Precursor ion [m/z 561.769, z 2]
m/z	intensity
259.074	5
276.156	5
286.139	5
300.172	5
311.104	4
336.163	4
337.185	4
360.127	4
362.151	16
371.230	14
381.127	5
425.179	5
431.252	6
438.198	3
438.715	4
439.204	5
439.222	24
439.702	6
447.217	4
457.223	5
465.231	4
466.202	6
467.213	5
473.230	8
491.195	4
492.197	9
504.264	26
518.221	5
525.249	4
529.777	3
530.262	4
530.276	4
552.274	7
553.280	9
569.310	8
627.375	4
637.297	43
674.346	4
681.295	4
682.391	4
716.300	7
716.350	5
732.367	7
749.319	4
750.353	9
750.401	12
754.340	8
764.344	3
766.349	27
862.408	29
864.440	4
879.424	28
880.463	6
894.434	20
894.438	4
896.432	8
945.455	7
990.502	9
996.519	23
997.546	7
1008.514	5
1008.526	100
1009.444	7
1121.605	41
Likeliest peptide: LM(ox)FYNQYK
Confidence: probable
Close rivals: none
Formula: C53H75N11O14S
Backbone bonds with an ion: 3 of 7
Source protein: ABC transporter, periplasmic substrate-binding protein, hypothetical (BruAb1_0010, Q57G01)
Residues: 360-367
Protein's organism: Brucella abortus
Residues whose order the peaks leave open: F3-Y4, N5-K8
Annotation:
259.074	5	n/a
276.156	5	n/a
286.139	5	n/a
300.172	5	n/a
311.104	4	n/a
336.163	4	n/a
337.185	4	n/a
360.127	4	n/a
362.151	16	n/a
371.230	14	n/a
381.127	5	n/a
425.179	5	n/a
431.252	6	n/a
438.198	3	n/a
438.715	4	n/a
439.204	5	n/a
439.222	24	n/a
439.702	6	n/a
447.217	4	n/a
457.223	5	n/a
465.231	4	n/a
466.202	6	n/a
467.213	5	n/a
473.230	8	n/a
491.195	4	n/a
492.197	9	n/a
504.264	26	n/a
518.221	5	n/a
525.249	4	n/a
529.777	3	n/a
530.262	4	n/a
530.276	4	n/a
552.274	7	y4
553.280	9	n/a
569.310	8	n/a
627.375	4	n/a
637.297	43	n/a
674.346	4	n/a
681.295	4	n/a
682.391	4	n/a
716.300	7	n/a
716.350	5	n/a
732.367	7	n/a
749.319	4	n/a
750.353	9	n/a
750.401	12	n/a
754.340	8	n/a
764.344	3	n/a
766.349	27	n/a
862.408	29	y6
864.440	4	n/a
879.424	28	n/a
880.463	6	n/a
894.434	20	n/a
894.438	4	n/a
896.432	8	n/a
945.455	7	n/a
990.502	9	n/a
996.519	23	n/a
997.546	7	n/a
1008.514	5	n/a
1008.526	100	n/a
1009.444	7	y7
1121.605	41	n/a

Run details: The sample comes from Brucella abortus. The sample: material: cell lysate; extract: Strep-tag affinity pull-down of MpcA (MagStrep XT beads). The sample was digested using trypsin. MS used: timsTOF Pro.